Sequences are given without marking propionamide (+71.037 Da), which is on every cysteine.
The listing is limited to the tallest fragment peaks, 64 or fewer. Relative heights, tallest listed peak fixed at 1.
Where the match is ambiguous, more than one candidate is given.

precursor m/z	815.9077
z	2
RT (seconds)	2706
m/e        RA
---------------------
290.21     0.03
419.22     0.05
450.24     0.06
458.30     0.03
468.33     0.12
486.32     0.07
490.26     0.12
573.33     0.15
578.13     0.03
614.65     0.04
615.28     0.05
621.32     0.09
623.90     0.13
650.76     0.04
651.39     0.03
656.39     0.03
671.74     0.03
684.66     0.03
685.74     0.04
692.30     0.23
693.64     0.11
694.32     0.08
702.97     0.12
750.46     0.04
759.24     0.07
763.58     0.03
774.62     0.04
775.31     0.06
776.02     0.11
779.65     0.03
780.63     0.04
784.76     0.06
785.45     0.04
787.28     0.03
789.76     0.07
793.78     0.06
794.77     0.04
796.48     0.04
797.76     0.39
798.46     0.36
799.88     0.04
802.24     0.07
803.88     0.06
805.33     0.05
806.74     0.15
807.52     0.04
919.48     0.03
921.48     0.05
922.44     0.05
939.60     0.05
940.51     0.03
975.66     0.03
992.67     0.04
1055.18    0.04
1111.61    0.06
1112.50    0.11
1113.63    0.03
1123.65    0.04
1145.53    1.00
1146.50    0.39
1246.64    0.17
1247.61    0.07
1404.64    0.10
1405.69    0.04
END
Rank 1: ILGTTPENIAMAEDR [near certain, 99%]
Chemical formula: C68H115N19O25S
Mass error: -1.5 ppm
Share of listed intensity explained: 63%
Bond coverage: 10 of 14
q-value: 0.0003
Measured neutral mass: 1629.801 Da
Labelled peaks: 290.21 (y2); 419.22 (y3); 458.30 (a5); 468.33 (b5-18); 486.32 (b5); 490.26 (y4); 573.33 (y10^2); 621.32 (y5); 623.90 (y11^2); 692.30 (y6); 702.97 (y13^2); 798.46 (a8); 805.33 (y7); 806.74 (p-18^2); 919.48 (y8); 921.48 (b9-18); 922.44 (b9-17); 939.60 (b9); 940.51 (b9 M+1); 992.67 (b10-18); 1123.65 (b11-18); 1145.53 (y10); 1146.50 (y10 M+1); 1246.64 (y11); 1247.61 (y11 M+1); 1404.64 (y13); 1405.69 (y13 M+1)

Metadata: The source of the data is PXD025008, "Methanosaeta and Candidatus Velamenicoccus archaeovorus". Experimental condition: run type: fraction series; organism: Methanosaeta and Candidatus Velamenicoccus archaeovorus (enrichment culture); material: cells; medium: methanogenic medium with limonene as carbon source; fraction: gel slice 02. Peptides were produced with trypsin as the protease. Which instrument and fragmentation? LTQ Orbitrap Velos and CID. Fragment masses are of low resolution, good to about 0.5 m/z.